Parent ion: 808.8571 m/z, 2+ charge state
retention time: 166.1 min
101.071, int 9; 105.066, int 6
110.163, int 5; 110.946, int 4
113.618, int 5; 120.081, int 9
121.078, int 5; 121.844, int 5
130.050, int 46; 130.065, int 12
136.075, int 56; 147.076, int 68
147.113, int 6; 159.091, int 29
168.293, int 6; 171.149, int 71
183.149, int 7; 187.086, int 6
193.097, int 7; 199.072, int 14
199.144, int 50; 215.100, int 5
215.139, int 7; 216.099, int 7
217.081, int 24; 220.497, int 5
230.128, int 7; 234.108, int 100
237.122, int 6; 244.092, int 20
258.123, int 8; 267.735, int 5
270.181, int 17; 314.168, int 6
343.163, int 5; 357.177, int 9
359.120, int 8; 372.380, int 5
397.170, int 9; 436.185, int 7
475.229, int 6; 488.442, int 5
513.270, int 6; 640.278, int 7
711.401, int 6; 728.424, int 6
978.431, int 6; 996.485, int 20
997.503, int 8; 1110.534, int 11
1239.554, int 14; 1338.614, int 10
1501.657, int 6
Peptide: VVAWYDNEWGYSQ (confidence 99%)
Elemental formula: C76H97N17O23
Calculated mass: 1615.6943 Da
Cleavages seen: 6 of 12
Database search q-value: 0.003
Specificity: one end was not made by the enzyme
Order taken from the database: W4-E8, W9-G10
Ions assigned: 147.08 = y1, 234.11 = y2, 397.17 = y3, 640.28 = y5, 199.14 = b2, 270.18 = b3, 130.05 = y1-NH3, 216.10 = y2-H2O, 217.08 = y2-NH3, 436.19 = y4-H2O, 171.15 = a2, 230.13 = int. AW-CO, 244.09 = int. NE, 258.12 = int. AW, 359.12 = int. DNE, 101.07 = imm(Q), 136.08 = imm(Y), 159.09 = imm(W)

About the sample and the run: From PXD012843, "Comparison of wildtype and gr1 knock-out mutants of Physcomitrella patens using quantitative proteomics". Sample organism: Physcomitrium patens. The study asks how loss of the plastid/mitochondrial glutathione reductase GR1 affects the moss proteome and redox balance. Wild-type background (redox sensor line) and gr1 knockout protonema were metabolically labelled with 15N and mixed, under low light or after 1 h of high light, with one label swap per light condition. Recorded for this sample: material: protonema; treatment: high light; time: 1 h; mixed genotypes: wild type background (plastid roGFP2 sensor line) and gr1 knockout. The digest was prepared with trypsin. Instrument used: Q Exactive. Fragmentation used: HCD.